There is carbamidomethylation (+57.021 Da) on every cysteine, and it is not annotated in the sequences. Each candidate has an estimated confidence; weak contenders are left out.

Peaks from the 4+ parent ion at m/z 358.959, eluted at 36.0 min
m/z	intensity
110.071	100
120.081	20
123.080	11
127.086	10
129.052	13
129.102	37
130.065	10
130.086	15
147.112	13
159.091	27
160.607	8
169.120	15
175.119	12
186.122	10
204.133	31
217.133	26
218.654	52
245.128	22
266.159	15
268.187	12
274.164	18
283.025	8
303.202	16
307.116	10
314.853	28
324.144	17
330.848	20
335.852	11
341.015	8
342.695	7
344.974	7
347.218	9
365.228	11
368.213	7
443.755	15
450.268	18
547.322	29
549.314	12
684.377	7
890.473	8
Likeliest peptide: HKVVVWHPFVGK
Est. probability: 99%
Alternative assignments: none found
Elemental formula: C71H105N19O13; Theoretical neutral mass: 1431.8139 Da; Bonds covered: 8 of 11; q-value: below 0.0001; Protein's organism: Nitrospira moscoviensis; Precursor neutral mass: 1431.807 Da; Residues the ladder does not order: H1-K2, V4-W6
Peak assignments: y1 +K (147.112), y2 +G (204.133), y3 +V (303.202), y4 +F (450.268), y5 +P (547.322), y5++ (274.164), y6 +H (684.377), y6++ (342.695), b2 +HK (266.159), b3 +V (365.228), b7++ (443.755), y1-H2O (129.102), y1-NH3 (130.086), y2-H2O (186.122), b3-H2O (347.218), int(PF-CO) (217.133), int(PF) (245.128), int(WH) (324.144), H immonium (110.071), F immonium (120.081), W immonium (159.091)

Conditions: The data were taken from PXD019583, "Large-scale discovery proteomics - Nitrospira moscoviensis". The sample is from Nitrospira moscoviensis. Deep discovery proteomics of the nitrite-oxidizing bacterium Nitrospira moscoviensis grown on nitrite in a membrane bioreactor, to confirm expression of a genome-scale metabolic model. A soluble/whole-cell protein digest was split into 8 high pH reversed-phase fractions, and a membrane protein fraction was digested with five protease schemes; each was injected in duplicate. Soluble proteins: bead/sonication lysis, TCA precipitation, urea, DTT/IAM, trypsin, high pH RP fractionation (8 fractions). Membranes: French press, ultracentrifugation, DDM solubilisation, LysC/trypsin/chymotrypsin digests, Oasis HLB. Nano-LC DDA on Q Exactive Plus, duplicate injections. Experimental condition: run type: fraction series; strain: M-1; genome: NZ_CP011801.1; material: cells; medium: NOB mineral salts medium with nitrite; setting: membrane bioreactor, steady state; extract: soluble protein fraction, high pH reversed-phase fractionated; fraction: high pH fraction 6. Digestion: trypsin.